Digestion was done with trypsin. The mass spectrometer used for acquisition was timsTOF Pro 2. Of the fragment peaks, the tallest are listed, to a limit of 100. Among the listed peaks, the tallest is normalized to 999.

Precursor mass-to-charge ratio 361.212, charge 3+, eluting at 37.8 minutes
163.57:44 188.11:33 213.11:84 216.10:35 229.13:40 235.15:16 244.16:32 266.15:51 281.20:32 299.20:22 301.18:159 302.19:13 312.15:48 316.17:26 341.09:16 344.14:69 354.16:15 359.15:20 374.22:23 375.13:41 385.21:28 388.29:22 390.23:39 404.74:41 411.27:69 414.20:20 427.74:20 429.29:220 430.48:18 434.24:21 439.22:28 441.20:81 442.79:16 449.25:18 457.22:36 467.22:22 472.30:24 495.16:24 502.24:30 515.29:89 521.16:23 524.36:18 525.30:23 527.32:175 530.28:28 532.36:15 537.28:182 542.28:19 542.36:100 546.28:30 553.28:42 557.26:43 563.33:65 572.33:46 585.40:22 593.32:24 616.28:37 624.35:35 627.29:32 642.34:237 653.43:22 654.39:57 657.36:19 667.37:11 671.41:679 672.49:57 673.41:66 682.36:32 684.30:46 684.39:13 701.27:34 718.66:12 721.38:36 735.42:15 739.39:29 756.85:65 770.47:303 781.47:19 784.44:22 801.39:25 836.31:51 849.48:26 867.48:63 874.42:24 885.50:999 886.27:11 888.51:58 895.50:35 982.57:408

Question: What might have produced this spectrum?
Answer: VPDVEIKGPK
Est. probability: 0.99
Other possibilities: nothing close

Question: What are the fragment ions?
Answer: y(8) = 885.50, y(6) = 671.41, y(9) = 982.57, y(7) = 770.47, y(4) = 429.29, y(3) = 301.18, y(5) = 542.36, internal PDVE = 441.20, internal DVE = 344.14, y(4)-H2O = 411.27, y(8)-H2O = 867.48, y(6)-NH3 = 654.39, b(3) = 312.15, internal DVEI = 457.22, y(2) = 244.16, internal IKG = 299.20, y(8)-H2O++ = 434.24